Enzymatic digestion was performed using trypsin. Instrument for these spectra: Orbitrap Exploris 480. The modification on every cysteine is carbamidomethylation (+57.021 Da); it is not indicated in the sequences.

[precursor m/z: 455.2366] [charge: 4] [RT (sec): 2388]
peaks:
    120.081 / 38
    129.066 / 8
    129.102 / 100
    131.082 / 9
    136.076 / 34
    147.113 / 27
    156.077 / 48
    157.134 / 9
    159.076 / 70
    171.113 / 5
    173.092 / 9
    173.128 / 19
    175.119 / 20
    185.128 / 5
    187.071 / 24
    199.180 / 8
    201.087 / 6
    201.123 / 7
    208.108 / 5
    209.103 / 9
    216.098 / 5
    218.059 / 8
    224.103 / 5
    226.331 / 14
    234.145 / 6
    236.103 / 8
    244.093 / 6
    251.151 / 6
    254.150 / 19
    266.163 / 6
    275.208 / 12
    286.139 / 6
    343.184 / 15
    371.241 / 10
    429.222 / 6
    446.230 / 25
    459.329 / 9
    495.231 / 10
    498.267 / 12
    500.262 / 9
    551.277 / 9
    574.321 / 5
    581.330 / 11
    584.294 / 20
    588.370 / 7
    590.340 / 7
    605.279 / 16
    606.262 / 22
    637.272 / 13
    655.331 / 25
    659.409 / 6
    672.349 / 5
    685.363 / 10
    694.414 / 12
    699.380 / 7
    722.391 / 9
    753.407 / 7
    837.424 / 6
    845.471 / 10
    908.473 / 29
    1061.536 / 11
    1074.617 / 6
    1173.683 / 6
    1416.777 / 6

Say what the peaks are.
y1+ +K at 147.113 | y2+ +K at 275.208 | y4+ +AI at 459.329 | y5+ +E at 588.370 | y6+ +A at 659.409 | y8+ +DA at 845.471 | y10+ +TK at 1074.617 | y11+ +V at 1173.683 | y13+ +DQ at 1416.777 | b2+ +DA at 187.071 | y1-H2O+ at 129.102 | a2+ at 159.076

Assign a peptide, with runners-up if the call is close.
DATNDQVTKDAAEAIKK
Certainty: 0.99

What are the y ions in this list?
y1, y2, y4, y5, y6, y8, y10, y11 and y13.